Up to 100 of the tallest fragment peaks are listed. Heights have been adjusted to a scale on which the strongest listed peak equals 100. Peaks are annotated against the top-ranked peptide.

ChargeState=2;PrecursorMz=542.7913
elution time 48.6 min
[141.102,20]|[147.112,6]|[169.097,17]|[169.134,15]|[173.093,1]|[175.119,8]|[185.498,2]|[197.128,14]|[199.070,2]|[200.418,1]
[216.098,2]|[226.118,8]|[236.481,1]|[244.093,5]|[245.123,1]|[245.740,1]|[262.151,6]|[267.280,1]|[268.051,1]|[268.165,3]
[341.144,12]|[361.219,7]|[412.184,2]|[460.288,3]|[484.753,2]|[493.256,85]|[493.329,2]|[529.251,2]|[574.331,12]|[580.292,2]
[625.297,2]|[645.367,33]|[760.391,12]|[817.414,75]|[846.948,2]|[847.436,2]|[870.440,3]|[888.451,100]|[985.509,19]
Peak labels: 141.102 -> internal-PA-CO, 169.097 -> internal-PA, 169.134 -> a2, 175.119 -> y1, 197.128 -> b2, 226.118 -> internal-PAG, 244.093 -> internal-AGD, 245.123 -> y2-NH3, 262.151 -> y2, 268.165 -> b3, 341.144 -> internal-PAGD, 361.219 -> y3, 412.184 -> internal-PAGDA, 460.288 -> y4, 493.256 -> y10(2+), 574.331 -> y5, 625.297 -> b7, 645.367 -> y6, 760.391 -> y7, 817.414 -> y8, 870.440 -> y9-H2O, 888.451 -> y9, 985.509 -> y10
Peptide: VPAGDANVVSR
Probability correct: 0.99
Modifications: none
Elemental formula: C45H77N15O16
Precursor mass error: +0.7 ppm
Explained intensity: 94%
Bond coverage: 10 of 10
Protein: Uncharacterized protein (Bd0147, Q6MRE0)
Position in protein: 262-272
Observed mass: 1083.568 Da
Order not fixed by the main ion series: none

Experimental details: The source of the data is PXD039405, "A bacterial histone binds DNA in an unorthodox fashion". Recorded for this sample: organism: Bdellovibrio bacteriovorus; material: cells; extract: whole cell extract; method: Q Exactive, HCD, 120 min gradient. Digestion of the proteins employed trypsin. Fragmentation: HCD.